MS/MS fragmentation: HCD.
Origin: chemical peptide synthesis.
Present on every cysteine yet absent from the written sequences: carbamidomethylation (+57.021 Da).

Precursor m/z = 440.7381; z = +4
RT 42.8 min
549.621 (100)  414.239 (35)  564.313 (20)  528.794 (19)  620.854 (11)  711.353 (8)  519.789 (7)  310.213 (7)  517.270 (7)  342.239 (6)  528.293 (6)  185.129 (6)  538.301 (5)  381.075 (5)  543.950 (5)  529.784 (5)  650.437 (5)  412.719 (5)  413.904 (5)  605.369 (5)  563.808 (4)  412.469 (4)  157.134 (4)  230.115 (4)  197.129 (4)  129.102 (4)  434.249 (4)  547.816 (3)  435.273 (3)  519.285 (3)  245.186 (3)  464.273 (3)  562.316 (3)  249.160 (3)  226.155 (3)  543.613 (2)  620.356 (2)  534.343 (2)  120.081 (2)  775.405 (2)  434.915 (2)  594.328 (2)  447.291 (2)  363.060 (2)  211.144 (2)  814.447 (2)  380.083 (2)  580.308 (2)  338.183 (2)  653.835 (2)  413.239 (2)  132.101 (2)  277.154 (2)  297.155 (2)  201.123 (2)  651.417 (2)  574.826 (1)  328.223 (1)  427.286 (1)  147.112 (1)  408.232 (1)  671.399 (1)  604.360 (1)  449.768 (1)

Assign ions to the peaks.
y3 +LFR at 435.273, y4 +V at 534.343, y5 +H at 671.399, y7(2+) +NL at 449.768, y8(2+) +C at 529.784, y9(2+) +T at 580.308, y10(2+) +F at 653.835, y11(2+) +D at 711.353, y12(2+) +K at 775.405, y12(3+) at 517.270, y13(3+) +P at 549.621, y13(4+) at 412.469, b2 +IP at 211.144, imm. F at 120.081, y13(4+)+i at 412.719

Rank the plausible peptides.
IPKDFTCNLHVLFR
P(correct): 99%
Competing matches: -